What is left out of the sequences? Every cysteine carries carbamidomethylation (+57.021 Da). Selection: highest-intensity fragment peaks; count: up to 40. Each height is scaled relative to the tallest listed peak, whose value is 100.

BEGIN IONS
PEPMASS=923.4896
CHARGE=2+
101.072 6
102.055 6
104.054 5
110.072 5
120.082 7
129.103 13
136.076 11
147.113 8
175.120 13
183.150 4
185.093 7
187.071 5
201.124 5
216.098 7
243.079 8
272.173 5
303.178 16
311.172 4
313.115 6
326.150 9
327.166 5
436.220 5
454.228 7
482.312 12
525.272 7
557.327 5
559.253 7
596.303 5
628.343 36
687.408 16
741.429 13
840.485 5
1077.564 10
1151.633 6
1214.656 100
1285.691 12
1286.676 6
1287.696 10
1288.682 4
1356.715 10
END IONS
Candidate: SVTTTAAPGSGTFSVPLPR (probable, 90%)
PTMs: none; Precursor error: +0.8 ppm; Backbone bonds with an ion: 6 of 18; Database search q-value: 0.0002; Protein's organism: Trypanosoma brucei; Order not shown by the fragments: S1-T5, P8-V15, P16-L17
Peaks accounted for: y1 = 175.12 | y2 = 272.17 | y4 = 482.31 | y12 = 1214.66 | y13 = 1285.69 | y14 = 1356.72 | imm F = 120.08

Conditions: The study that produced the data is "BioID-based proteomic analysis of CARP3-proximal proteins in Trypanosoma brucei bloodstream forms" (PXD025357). Species sampled: Trypanosoma brucei. Recorded for this sample: material: cells; time: bloodstream form. The proteins had been digested by trypsin. The data come from Q Exactive. The software merged each recognised isotope cluster into one peak at charge 1.